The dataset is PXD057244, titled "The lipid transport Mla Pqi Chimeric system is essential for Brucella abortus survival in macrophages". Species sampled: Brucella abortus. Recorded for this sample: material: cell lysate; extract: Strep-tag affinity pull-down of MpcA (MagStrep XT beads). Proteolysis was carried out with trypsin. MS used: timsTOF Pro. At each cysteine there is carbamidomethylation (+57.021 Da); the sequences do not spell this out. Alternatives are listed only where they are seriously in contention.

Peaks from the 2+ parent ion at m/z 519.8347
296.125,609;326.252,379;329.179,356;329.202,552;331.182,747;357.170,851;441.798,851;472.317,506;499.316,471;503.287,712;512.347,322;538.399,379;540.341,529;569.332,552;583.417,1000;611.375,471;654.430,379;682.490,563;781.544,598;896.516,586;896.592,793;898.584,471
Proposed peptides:
1. AADVVLLLPK (confident, 99%)
Mods: none; Molecular formula: C49H87N11O13; Calculated monoisotopic mass: 1037.6485 Da; Mass error: +6.1 ppm; Backbone bonds with an ion: 5 of 9; Organism: Brucella abortus; Order not shown by the fragments: L7-K10
Interpreted peaks: y5 = 583.417, y6 = 682.490, y7 = 781.544, y8 = 896.592, b4 = 357.170, b6 = 569.332